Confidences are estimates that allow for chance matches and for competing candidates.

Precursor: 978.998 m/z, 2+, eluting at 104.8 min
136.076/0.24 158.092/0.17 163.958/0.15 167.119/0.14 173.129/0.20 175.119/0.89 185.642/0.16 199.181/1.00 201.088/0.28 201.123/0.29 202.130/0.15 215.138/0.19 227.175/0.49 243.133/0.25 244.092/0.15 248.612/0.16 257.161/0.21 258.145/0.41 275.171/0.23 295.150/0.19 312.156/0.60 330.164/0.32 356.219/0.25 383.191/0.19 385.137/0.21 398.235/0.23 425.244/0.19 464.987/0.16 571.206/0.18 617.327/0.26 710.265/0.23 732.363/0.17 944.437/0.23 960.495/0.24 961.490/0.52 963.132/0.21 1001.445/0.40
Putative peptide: LIESLAETVGPDDENVQK (prob. 90%)
Modifications: none; Explained intensity: 47%; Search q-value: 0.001; Species: Chlamydomonas reinhardtii; Neutral mass: 1955.981 Da; Order taken from the database: S4-V9, P11-D12, E14-V16, Q17-K18
Peak assignments:
275.171  y2
617.327  y5
732.363  y6
944.437  y8
1001.445  y9
227.175  b2
356.219  b3
257.161  y2-H2O
258.145  y2-NH3
425.244  b4-H2O
199.181  a2
312.156  IES-H2O internal
330.164  IES internal
385.137  GPDD internal

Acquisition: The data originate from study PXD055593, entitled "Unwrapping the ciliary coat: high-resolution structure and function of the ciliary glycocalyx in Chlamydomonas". Sample from Chlamydomonas reinhardtii. The study characterises the ciliary glycocalyx of Chlamydomonas reinhardtii, whose main component is the mucin-like glycoprotein FMG1B, using cryo-EM, cryo-ET and proteomics, and compares wild type with fmg1b and fmg1a-fmg1b mutants. The runs deposited here are in-source CID LC-MS/MS analyses of isolated cilia from the wild-type strain, used to identify N-glycosites of FMG1B. Sample conditions: strain: M32; genotype: wild type; material: isolated cilia. Peptides were generated by digestion with trypsin. Data were collected with HCD fragmentation on Q Exactive HF.